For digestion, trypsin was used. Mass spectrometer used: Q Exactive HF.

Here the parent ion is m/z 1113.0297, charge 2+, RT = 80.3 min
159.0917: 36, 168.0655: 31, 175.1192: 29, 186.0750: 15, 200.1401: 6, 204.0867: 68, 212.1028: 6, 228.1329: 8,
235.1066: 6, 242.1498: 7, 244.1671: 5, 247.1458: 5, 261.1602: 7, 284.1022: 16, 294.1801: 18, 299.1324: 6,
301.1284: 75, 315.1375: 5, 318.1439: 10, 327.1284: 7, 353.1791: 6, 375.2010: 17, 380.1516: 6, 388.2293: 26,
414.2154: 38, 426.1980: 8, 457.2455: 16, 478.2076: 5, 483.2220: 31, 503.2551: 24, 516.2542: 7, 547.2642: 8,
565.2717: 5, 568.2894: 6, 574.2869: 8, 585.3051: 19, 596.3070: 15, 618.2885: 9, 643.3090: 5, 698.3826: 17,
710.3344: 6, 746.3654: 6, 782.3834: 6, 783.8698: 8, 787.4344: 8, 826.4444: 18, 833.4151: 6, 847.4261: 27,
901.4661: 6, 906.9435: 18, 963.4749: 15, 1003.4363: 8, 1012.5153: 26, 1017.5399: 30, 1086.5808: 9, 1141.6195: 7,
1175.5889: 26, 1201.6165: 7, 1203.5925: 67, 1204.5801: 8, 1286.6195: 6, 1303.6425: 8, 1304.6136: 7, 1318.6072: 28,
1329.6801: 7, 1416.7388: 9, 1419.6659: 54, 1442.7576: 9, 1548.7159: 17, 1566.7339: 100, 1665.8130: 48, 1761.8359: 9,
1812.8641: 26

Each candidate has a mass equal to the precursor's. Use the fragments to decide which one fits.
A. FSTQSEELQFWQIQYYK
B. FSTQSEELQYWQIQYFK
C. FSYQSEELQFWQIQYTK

B, peptide FSTQSEELQYWQIQYFK. Number of matched b and y ions: 5 for A, 11 for B and 1 for C.

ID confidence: confident, 99%
Peak labels: {"159.0917": "immonium W", "1012.5153": "y7", "1175.5889": "y8", "585.3051": "y4", "826.4444": "y6", "294.1801": "y2", "698.3826": "y5", "457.2455": "y3", "318.1439": "b3-H2O", "1761.8359": "y13", "1416.7388": "y10", "1303.6425": "y9", "1286.6195": "y9-NH3", "235.1066": "b2"}